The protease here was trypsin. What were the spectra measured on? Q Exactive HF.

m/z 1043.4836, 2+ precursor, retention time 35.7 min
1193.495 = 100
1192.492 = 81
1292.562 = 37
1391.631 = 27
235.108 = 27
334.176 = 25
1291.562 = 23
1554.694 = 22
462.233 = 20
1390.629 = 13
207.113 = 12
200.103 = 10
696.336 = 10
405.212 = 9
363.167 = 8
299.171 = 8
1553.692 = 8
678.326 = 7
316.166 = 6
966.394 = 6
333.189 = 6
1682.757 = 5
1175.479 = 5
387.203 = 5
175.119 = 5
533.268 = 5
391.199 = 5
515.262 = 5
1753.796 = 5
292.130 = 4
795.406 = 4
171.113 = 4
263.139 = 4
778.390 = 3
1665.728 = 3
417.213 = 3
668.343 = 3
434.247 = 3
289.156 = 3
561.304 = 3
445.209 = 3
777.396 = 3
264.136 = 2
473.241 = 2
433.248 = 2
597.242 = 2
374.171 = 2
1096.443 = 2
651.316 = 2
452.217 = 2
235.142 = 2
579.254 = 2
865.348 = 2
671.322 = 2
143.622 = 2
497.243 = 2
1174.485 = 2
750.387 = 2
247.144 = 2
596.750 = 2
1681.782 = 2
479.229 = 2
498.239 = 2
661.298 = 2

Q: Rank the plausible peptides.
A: SFVAQYVVPETC[Carbamidomethyl]QDESAR
Probability: 99%

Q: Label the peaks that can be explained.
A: y10+ isotope at 1193.495 | y10+ at 1192.492 | y11+ isotope at 1292.562 | b2+ at 235.108 | b3+ at 334.176 | y11+ at 1291.562 | y4+ at 462.233 | y12+ at 1390.629 | a2+ at 207.113 | int. AQ at 200.103 | b6+ at 696.336 | b4+ at 405.212 | int. AQY at 363.167 | int. VAQ at 299.171 | y13+ at 1553.692 | b6-H2O+ at 678.326 | b3-H2O+ at 316.166 | y8+ at 966.394 | y3+ at 333.189 | b4-H2O+ at 387.203 | y1+ at 175.119 | b5+ at 533.268 | int. QYV at 391.199 | b5-H2O+ at 515.262 | int. QY at 292.130 | b7+ at 795.406 | int. VA at 171.113 | int. YV at 263.139 | a6+ at 668.343 | y4-NH3+ at 445.209 | b7-H2O+ at 777.396 | int. QY-CO at 264.136 | y7+ at 865.348 | y10-H2O+ at 1174.485 | int. FV at 247.144 | y10++ at 596.750

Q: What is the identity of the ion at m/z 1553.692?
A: It is y13+ at m/z 1553.692: the last 13 residues (YVVPETCQDESAR), charge 1+.

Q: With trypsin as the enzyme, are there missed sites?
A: Missed sites: 0.

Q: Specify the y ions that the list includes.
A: y1, y3, y4, y7, y8, y10, y11, y12 and y13.

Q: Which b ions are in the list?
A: b2, b3, b4, b5, b6 and b7.